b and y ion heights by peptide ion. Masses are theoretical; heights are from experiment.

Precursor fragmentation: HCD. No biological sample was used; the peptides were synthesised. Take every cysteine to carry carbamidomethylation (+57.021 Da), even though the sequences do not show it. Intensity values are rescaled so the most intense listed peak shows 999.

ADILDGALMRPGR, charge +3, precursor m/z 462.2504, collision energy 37
<pre>
175.119 126 [y1]
187.071 93 [b2]
300.155 61 [b3]
329.193 212 [y3]
365.213 29 [y6++]
400.732 13 [y7++]
429.242 999 [y8++]
486.756 486 [y9++]
543.298 570 [y10++]
599.840 138 [y11++]
616.335 39 [y5]
657.353 46 [y12++]
729.419 16 [y6]
800.456 11 [y7]
857.477 13 [y8]
972.504 10 [y9]
</pre>

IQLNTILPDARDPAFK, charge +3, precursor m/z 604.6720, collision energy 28
<pre>
147.113 73 [y1]
242.150 650 [b2]
294.181 52 [y2]
355.234 95 [b3]
402.722 187 [y7++]
462.271 401 [y4]
469.277 17 [b4]
508.762 141 [y9++]
565.304 180 [y10++]
570.325 22 [b5]
577.298 9 [y5]
621.846 107 [y11++]
672.370 167 [y12++]
675.872 16 [b12++]
683.409 24 [b6]
729.391 377 [y13++]
785.933 999 [y14++]
804.436 65 [y7]
833.452 14 [b15++]
849.962 118 [y15++]
919.463 12 [y8]
1016.516 251 [y9]
1129.600 72 [y10]
1242.684 15 [y11]
1343.732 12 [y12]
</pre>

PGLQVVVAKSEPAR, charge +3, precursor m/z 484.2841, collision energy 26
<pre>
155.081 327 [b2]
172.108 16 [y3++]
175.119 137 [y1]
268.166 141 [b3]
343.209 268 [y3]
344.193 111 [y6++]
379.711 144 [y7++]
396.224 177 [b4]
429.246 131 [y8++]
472.251 138 [y4]
478.780 147 [y9++]
495.293 284 [b5]
528.314 191 [y10++]
554.822 78 [b11++]
559.283 743 [y5]
592.343 253 [y11++]
594.361 297 [b6]
648.885 234 [y12++]
677.396 999 [y13++]
687.378 197 [y6]
693.429 163 [b7]
758.416 247 [y7]
764.466 109 [b8]
857.484 116 [y8]
</pre>

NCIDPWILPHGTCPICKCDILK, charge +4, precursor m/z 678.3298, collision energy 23
<pre>
147.113 23 [y1]
275.081 361 [b2]
388.165 112 [b3]
503.192 62 [b4]
566.942 76 [y14+++]
604.637 81 [y15+++]
642.332 24 [y16+++]
652.316 34 [b11++]
704.343 65 [y11++]
704.358 65 [y17+++]
736.709 999 [y18+++]
775.051 793 [y19+++]
780.013 16 [b19+++]
801.383 51 [y13++]
812.746 691 [y20+++]
849.910 332 [y14++]
866.090 30 [y21+++]
899.408 44 [b7]
906.452 118 [y15++]
936.464 24 [y7]
962.994 72 [y16++]
1056.034 41 [y17++]
1104.560 36 [y18++]
</pre>

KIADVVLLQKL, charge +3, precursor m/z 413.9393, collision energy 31
<pre>
132.102 137 [y1]
260.197 708 [y2]
370.239 458 [b7++]
388.255 250 [y3]
428.250 260 [b4]
501.340 326 [y4]
527.319 999 [b5]
614.424 388 [y5]
626.387 384 [b6]
</pre>

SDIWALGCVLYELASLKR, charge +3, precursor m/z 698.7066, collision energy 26
<pre>
175.119 53 [y1]
203.066 67 [b2]
316.150 157 [b3]
502.230 110 [b4]
503.330 35 [y4]
546.824 28 [y9++]
573.267 121 [b5]
574.367 28 [y5]
676.374 144 [y11++]
686.351 68 [b6]
687.451 41 [y6]
704.884 676 [y12++]
761.427 497 [y13++]
796.945 999 [y14++]
816.494 62 [y7]
889.985 965 [y15++]
946.527 73 [y16++]
979.557 88 [y8]
1092.641 92 [y9]
</pre>

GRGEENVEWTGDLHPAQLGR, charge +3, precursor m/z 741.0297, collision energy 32
<pre>
175.119 33 [y1]
214.130 11 [b2]
232.140 20 [y2]
321.190 59 [y6++]
322.143 9 [b6++]
345.224 28 [y3]
371.678 15 [b7++]
389.720 112 [y7++]
400.194 11 [b4]
436.199 10 [b8++]
446.262 40 [y8++]
473.283 32 [y4]
503.775 9 [y9++]
529.237 50 [b5]
529.239 50 [b9++]
532.286 30 [y10++]
544.320 53 [y5]
579.762 19 [b10++]
582.810 31 [y11++]
641.373 999 [y6]
643.279 59 [b6]
665.787 23 [b12++]
675.849 33 [y12++]
740.371 12 [y13++]
742.348 92 [b7]
778.432 146 [y7]
790.858 80 [b14++]
839.384 16 [b15++]
871.390 240 [b8]
891.516 53 [y8]
995.474 13 [b18++]
1004.480 17 [y18++]
1006.543 17 [y9]
1057.470 49 [b9]
1063.564 85 [y10]
1158.517 8 [b10]
1164.612 65 [y11]
1215.539 11 [b11]
1330.566 216 [b12]
1350.691 20 [y12]
1443.650 120 [b13]
</pre>

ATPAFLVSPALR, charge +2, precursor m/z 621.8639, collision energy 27
<pre>
173.092 68 [b2]
175.119 25 [y1]
270.145 12 [b3]
288.203 10 [y2]
341.182 36 [b4]
451.777 12 [y8++]
456.293 999 [y4]
488.250 38 [b5]
535.821 954 [y10++]
543.325 350 [y5]
586.345 20 [y11++]
601.334 44 [b6]
642.393 250 [y6]
700.403 34 [b7]
755.477 186 [y7]
787.435 91 [b8]
902.546 270 [y8]
973.583 79 [y9]
1070.636 189 [y10]
</pre>

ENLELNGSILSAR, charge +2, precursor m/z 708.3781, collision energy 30
<pre>
175.119 65 [y1]
244.093 470 [b2]
246.156 53 [y2]
333.188 208 [y3]
357.177 208 [b3]
446.272 181 [y4]
465.772 10 [y9++]
486.219 133 [b4]
559.356 100 [y5]
599.304 42 [b5]
646.388 117 [y6]
703.410 536 [y7]
817.453 999 [y8]
930.537 881 [y9]
1059.579 500 [y10]
1172.663 176 [y11]
</pre>

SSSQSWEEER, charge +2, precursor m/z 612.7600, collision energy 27
<pre>
175.071 215 [b2]
175.119 71 [y1]
262.103 20 [b3]
304.162 124 [y2]
374.667 14 [y5++]
390.162 65 [b4]
418.183 7 [y6++]
433.204 165 [y3]
477.194 65 [b5]
482.212 60 [y7++]
525.728 128 [y8++]
562.247 338 [y4]
569.244 29 [y9++]
663.273 13 [b6]
748.326 473 [y5]
792.316 6 [b7]
835.358 999 [y6]
921.358 4 [b8]
963.417 176 [y7]
1050.449 235 [y8]
1137.481 11 [y9]
</pre>